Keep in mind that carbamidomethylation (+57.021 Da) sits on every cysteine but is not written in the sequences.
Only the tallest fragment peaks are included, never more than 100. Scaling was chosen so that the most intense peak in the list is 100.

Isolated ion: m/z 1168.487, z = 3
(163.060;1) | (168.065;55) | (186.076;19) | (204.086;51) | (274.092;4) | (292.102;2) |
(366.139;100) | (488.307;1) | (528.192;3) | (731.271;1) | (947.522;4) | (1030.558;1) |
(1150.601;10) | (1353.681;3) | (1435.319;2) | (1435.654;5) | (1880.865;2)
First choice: unidentified
Neutral mass: 3502.439 Da

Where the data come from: The protease used was trypsin. Fragmentation was carried out by HCD.